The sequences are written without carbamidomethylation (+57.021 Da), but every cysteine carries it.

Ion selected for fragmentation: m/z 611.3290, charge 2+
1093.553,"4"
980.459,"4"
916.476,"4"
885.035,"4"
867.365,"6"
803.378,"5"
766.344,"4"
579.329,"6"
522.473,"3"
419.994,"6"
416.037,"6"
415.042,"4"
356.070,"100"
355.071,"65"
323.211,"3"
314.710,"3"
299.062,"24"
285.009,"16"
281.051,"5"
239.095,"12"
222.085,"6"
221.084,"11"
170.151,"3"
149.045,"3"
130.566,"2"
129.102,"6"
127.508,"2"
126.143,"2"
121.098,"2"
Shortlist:
* KLITGAGDM[Oxidation]TAK [90%]
PTMs: oxidation on M9
Monoisotopic mass: 1220.6435 Da
Mass error: -0.0 ppm
Matched intensity: 9%
Backbone bonds with an ion: 3 of 11
Observed mass: 1220.643 Da
Labelled peaks: y1-H2O+ at 129.102, precursor-CH4SO++ at 579.329, y8+ at 766.344, y10-CH4SO+ at 916.476, y10+ at 980.459, y11+ at 1093.553

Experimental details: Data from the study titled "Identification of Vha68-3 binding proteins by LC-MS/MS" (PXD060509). Sample source (organism): Drosophila melanogaster. The sample: strain: S2 cell line; material: cells; extract: anti-HA immunoprecipitate, in-gel digest. Enzyme: trypsin. The instrument used was Orbitrap Fusion Lumos. The software merged each recognised isotope cluster into one peak at charge 1.